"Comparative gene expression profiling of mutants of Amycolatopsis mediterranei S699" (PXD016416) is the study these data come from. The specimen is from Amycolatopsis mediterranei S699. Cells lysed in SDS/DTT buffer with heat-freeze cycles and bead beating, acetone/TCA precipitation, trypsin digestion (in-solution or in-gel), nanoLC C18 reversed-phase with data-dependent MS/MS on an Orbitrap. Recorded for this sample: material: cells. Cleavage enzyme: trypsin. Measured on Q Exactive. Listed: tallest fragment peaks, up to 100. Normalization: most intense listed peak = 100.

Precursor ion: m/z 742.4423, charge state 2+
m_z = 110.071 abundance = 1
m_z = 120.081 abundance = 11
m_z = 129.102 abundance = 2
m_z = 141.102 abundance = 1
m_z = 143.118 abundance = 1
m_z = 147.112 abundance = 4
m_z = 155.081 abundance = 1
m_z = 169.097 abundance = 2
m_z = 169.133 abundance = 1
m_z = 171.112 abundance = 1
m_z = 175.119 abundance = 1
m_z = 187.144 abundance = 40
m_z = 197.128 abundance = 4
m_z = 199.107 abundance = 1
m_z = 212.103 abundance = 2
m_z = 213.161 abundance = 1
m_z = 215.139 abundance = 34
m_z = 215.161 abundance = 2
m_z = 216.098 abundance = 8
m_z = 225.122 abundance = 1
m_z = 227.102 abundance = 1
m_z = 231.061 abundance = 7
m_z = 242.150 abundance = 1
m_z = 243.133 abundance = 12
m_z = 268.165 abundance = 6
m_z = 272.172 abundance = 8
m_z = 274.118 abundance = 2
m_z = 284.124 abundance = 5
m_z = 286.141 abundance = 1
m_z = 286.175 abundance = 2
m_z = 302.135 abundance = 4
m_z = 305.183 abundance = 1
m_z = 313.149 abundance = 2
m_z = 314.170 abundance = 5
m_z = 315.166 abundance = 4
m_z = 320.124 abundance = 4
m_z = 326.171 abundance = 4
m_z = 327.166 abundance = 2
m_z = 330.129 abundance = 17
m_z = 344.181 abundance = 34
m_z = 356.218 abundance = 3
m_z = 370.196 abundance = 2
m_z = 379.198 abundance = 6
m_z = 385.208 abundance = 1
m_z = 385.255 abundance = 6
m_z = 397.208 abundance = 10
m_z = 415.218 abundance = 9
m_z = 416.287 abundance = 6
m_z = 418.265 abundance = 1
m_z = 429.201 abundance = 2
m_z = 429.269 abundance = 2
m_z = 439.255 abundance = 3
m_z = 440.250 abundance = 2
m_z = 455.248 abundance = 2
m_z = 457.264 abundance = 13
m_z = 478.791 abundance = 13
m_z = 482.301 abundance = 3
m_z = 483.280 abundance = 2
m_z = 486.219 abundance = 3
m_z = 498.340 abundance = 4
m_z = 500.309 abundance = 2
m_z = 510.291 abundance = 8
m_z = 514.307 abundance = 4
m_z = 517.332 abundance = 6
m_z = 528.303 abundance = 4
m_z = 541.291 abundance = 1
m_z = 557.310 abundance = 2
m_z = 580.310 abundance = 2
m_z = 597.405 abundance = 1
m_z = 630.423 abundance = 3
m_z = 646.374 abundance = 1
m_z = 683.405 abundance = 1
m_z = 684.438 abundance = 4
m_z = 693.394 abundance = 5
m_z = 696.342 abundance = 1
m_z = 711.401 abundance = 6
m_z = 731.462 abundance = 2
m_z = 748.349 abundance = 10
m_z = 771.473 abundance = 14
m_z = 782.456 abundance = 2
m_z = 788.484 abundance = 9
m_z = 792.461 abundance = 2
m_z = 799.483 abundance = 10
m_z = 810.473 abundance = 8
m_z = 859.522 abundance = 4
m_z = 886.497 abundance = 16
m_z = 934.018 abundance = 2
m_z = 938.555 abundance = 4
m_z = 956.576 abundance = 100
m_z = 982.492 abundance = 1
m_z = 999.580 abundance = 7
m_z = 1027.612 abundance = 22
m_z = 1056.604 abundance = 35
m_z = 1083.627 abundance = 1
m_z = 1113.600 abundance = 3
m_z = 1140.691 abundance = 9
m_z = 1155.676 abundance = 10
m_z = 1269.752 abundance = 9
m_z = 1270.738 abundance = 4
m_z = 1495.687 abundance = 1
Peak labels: 147.112 y1 +K, 416.287 y4 +GLV, 517.332 y5 +T, 630.423 y6 +L, 731.462 y7 +T, 788.484 y8 +G, 859.522 y9 +A, 956.576 y10 +P, 478.791 y10^2, 1027.612 y11 +A, 514.307 y11^2, 1140.691 y12 +L, 215.139 b2 +TI, 344.181 b3 +E, 457.264 b4 +L, 528.303 b5 +A, 129.102 y1-H2O, 500.309 y5-NH3, 683.405 y14-NH3^2, 197.128 b2-H2O, 326.171 b3-H2O, 439.255 b4-H2O, 510.291 b5-H2O, 187.144 a2, 429.269 a4, 141.102 internal AP-CO, 143.118 internal GL-CO, 169.097 internal AP, 171.112 internal GL, 213.161 internal LV, 225.122 internal IE-H2O, 243.133 internal IE, 314.170 internal ELA, 327.166 internal PAGT, 356.218 internal IEL, 440.250 internal PAGTL
Best hit: TIELAPAGTLTGLVK
Probability correct: 0.99
Mods: none
Molecular formula: C67H118N16O21
Calculated monoisotopic mass: 1482.8657 Da
Mass error: +2.9 ppm
Backbone bonds with an ion: 11 of 14
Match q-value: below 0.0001
Species: Amycolatopsis mediterranei
Measured neutral mass: 1482.870 Da